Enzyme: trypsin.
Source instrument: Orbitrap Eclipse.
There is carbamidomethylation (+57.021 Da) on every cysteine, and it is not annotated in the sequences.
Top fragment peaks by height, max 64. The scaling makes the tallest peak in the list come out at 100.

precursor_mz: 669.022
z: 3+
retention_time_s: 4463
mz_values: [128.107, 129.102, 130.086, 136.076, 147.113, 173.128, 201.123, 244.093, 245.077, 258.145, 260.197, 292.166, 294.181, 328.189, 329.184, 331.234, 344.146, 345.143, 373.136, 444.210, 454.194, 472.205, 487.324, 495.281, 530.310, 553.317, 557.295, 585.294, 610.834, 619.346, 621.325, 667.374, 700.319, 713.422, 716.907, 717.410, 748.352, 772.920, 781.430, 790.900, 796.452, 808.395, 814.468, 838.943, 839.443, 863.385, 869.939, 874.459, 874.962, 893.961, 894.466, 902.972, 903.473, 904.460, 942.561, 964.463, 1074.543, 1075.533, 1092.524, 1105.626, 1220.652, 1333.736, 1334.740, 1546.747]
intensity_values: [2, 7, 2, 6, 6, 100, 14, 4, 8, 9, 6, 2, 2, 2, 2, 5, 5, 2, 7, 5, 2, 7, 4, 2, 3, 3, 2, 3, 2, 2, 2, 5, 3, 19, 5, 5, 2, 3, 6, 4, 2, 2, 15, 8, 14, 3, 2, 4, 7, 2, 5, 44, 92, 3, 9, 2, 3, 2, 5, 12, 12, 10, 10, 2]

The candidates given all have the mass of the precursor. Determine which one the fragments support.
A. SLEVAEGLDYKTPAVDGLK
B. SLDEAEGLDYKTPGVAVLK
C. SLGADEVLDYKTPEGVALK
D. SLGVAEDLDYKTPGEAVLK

Pick C, SLGADEVLDYKTPEGVALK. b and y ions with a match: 4 for A, 4 for B, 22 for C and 16 for D.

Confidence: 0.99
Peak annotations: y1 +K at 147.113, y2 +L at 260.197, y3 +A at 331.234, y5 +GV at 487.324, y7 +PE at 713.422, y8 +T at 814.468, y9 +K at 942.561, y10 +Y at 1105.626, y10++ at 553.317, y11 +D at 1220.652, y11++ at 610.834, y12 +L at 1333.736, y12++ at 667.374, y13++ +V at 716.907, y14++ +E at 781.430, y15++ +D at 838.943, y16++ +A at 874.459, y17++ +G at 902.972, b2 +SL at 201.123, b3 +G at 258.145, b4 +A at 329.184, b5 +D at 444.210, y1-H2O at 129.102, y1-NH3 at 130.086, y8-H2O at 796.452, y14-NH3++ at 772.920, y17-H2O++ at 893.961, y17-NH3++ at 894.466, a2 at 173.128, internal GAD at 244.093, internal DE at 245.077, internal YK at 292.166, internal VLD at 328.189, internal DEV at 344.146, internal GADE at 373.136, Imm-Y at 136.076, y13++ isotope at 717.410, y15++ isotope at 839.443, y16++ isotope at 874.962, y17++ isotope at 903.473, y12 isotope at 1334.740